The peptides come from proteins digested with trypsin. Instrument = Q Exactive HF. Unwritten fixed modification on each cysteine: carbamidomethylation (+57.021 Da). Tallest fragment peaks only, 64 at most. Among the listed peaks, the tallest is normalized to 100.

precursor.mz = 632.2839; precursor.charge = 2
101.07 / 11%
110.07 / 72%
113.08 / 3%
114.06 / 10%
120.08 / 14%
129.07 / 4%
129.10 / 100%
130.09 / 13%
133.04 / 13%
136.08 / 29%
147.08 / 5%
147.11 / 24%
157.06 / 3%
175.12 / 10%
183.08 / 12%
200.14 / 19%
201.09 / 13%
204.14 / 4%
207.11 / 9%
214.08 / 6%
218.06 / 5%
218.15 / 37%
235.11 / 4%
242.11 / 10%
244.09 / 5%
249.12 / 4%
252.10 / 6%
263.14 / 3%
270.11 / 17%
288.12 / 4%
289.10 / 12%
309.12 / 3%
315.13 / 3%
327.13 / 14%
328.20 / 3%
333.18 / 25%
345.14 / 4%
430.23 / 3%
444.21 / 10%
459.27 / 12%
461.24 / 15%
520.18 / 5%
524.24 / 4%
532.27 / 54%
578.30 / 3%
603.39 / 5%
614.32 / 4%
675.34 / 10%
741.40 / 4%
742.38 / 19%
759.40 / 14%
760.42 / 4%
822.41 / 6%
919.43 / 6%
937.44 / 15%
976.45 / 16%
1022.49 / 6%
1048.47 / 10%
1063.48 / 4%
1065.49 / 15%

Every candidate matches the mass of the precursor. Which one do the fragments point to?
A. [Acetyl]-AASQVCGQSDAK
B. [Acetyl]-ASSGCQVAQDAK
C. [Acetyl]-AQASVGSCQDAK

B, which is [Acetyl]-ASSGCQVAQDAK.

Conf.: 99%
Peak annotations: 147.11 (y1+), 218.15 (y2+), 333.18 (y3+), 461.24 (y4+), 532.27 (y5+), 759.40 (y7+), 919.43 (y8+), 976.45 (y9+), 1063.48 (y10+), 114.06 (b1+), 201.09 (b2+), 288.12 (b3+), 345.14 (b4+), 129.10 (y1-H2O+), 130.09 (y1-NH3+), 200.14 (y2-H2O+), 444.21 (y4-NH3+), 614.32 (y6-NH3+), 741.40 (y7-H2O+), 742.38 (y7-NH3+), 183.08 (b2-H2O+), 270.11 (b3-H2O+), 327.13 (b4-H2O+), 218.06 (internal-GC), 244.09 (internal-QD), 289.10 (internal-CQ), 315.13 (internal-AQD), 101.07 (imm. Q), 133.04 (imm. C(cam))